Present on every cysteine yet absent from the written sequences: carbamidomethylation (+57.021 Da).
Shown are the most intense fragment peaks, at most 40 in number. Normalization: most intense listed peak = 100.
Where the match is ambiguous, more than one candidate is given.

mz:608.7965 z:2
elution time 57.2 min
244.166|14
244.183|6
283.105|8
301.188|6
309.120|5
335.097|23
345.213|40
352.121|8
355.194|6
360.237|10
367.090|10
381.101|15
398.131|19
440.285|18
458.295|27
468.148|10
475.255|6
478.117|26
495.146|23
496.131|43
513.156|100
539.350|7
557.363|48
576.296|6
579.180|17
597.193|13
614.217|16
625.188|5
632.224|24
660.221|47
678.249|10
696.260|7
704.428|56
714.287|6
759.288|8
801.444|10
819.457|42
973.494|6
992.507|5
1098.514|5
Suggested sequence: (pyro)-QNGDDFVLTPK
Probability correct: 0.99
Competing matches: none
Modifications: cyclisation to pyroglutamate on the N-terminus
Elemental formula: C54H81N13O19
Calculated monoisotopic mass: 1215.5772 Da
Explained intensity: 74%
Backbone bonds with an ion: 7 of 10
Protein match: Outer-membrane lipoprotein carrier protein (lolA, P61318)
Location: 129-139
Organism: Escherichia coli
Stretches of unproven order: Q1-G3, P10-K11
Interpreted peaks: 244.166 y2 | 283.105 b3 | 345.213 y3 | 381.101 b4-NH3 | 398.131 b4 | 440.285 y4-H2O | 458.295 y4 | 475.255 int DFVL | 495.146 b5-H2O | 496.131 b5-NH3 | 513.156 b5 | 539.350 y5-H2O | 557.363 y5 | 632.224 a6 | 660.221 b6 | 704.428 y6 | 759.288 b7 | 801.444 y7-H2O | 819.457 y7 | 973.494 y9-H2O

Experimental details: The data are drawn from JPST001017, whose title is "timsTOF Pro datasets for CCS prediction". The sample is from Escherichia coli. Sample details: run type: fraction series; extract: tryptic digest, SCX StageTip fractionation; fraction: SCX fraction 2. The sample was digested using trypsin. The instrument was timsTOF Pro.